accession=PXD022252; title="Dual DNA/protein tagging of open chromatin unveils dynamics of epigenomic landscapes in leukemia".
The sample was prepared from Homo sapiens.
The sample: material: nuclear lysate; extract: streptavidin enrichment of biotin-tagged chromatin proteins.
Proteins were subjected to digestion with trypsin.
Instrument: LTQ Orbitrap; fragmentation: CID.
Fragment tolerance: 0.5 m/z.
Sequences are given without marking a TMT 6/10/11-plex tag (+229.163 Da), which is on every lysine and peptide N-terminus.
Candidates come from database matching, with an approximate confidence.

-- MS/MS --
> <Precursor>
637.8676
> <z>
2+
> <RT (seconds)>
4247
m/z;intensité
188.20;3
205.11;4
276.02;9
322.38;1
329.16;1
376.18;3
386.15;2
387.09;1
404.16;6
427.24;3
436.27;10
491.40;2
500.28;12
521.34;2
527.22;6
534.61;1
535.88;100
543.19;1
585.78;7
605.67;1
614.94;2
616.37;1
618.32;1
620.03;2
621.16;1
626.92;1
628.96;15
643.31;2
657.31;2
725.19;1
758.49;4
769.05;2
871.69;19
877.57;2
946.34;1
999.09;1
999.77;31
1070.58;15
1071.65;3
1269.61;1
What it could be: {"VTLNTLQAW": "almost certain"}
Mods: only the fixed ones
Chemical formula: C56[13C]4H96N13[15N]O16
Mass error: -2.1 ppm
Backbone bonds with an ion: 5 of 8
Measured neutral mass: 1273.721 Da
Cleavage: one end was not made by the enzyme
Order taken from the database: V1-N4
Annotated peaks: b7+ 999.77 | b6+ 871.69 | b8+ 1070.58 | p-H2O++ 628.96 | y4-NH3+ 500.28 | y2+ 276.02 | y3+ 404.16 | b5+ 758.49 | y1+ 205.11 | b8+ M+1 1071.65 | y1-NH3+ 188.20 | y3-H2O+ 386.15 | b4+ 657.31